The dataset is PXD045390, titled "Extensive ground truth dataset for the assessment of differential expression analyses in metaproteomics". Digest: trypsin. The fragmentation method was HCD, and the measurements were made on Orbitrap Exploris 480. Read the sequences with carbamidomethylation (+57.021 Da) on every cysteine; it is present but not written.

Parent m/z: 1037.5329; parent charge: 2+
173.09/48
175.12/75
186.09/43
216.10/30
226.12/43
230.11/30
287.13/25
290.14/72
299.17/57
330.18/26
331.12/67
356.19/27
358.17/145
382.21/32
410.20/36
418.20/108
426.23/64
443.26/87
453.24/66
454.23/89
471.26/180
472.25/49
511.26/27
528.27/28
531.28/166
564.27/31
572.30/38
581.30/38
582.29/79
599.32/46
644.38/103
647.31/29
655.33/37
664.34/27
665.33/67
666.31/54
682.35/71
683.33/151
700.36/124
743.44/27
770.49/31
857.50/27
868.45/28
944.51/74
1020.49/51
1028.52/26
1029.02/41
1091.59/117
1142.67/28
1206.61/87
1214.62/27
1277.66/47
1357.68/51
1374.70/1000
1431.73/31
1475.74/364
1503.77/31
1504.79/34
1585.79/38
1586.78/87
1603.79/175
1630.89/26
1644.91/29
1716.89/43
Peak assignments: 173.09 b2, 175.12 y1, 186.09 int(AN), 226.12 b3-18, 230.11 int(QT), 287.13 int(TAN), 290.14 y2, 299.17 int(ANL), 330.18 a4, 356.19 int(NLQ), 358.17 b4, 418.20 y3, 443.26 a5, 453.24 b5-18, 454.23 b5-17, 471.26 b5, 531.28 y4, 581.30 b6-18, 582.29 b6-17, 599.32 b6, 644.38 y5, 682.35 b7-18, 683.33 b7-17, 700.36 b7, 743.44 y6, 857.50 y7, 868.45 b9, 944.51 y8, 1028.52 parent-18^2+, 1029.02 parent-17^2+, 1091.59 y9, 1206.61 y10, 1277.66 y11, 1357.68 y12-17, 1374.70 y12, 1475.74 y13, 1585.79 y14-18, 1586.78 y14-17, 1603.79 y14, 1716.89 y15
Leading candidate: ATANLQTPADFSNVILQDR
Chance of being right: 0.99
Formula: C89H144N26O31 | Calculated mass: 2073.0491 Da | Share of listed intensity explained: 82% | Bonds covered: 16 of 18 | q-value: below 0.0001 | Order taken from the database: A1-T2, A3-N4